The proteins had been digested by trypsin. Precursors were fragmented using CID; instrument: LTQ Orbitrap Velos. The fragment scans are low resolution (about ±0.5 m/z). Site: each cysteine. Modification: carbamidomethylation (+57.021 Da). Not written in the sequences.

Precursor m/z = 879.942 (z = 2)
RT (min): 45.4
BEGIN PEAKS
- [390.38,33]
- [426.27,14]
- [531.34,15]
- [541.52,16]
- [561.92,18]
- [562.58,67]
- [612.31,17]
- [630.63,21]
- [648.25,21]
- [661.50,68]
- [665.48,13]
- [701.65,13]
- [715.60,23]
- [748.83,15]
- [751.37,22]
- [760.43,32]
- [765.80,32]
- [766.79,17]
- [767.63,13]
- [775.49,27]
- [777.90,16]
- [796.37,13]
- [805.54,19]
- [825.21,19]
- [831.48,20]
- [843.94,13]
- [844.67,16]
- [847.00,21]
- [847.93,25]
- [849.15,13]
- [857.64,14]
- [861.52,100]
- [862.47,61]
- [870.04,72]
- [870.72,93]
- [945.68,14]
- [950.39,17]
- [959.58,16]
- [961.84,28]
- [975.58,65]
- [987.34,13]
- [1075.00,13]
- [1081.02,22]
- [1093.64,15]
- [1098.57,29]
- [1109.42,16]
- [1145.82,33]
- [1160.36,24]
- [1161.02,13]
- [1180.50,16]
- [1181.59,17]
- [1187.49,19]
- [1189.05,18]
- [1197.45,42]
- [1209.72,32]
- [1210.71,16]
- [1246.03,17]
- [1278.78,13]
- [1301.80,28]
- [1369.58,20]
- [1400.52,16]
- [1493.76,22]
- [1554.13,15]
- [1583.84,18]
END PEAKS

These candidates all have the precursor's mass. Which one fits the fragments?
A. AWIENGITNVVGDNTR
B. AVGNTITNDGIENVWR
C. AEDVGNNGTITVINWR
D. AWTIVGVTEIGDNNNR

Choice A (AWIENGITNVVGDNTR).

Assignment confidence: 98%
Peaks accounted for: 390.38 (y3+), 562.58 (y5+), 630.63 (y12++), 661.50 (y6+), 760.43 (y7+), 844.67 (y15++), 870.72 (parent-H2O++), 975.58 (y9+), 1098.57 (b10+), 1145.82 (y11+)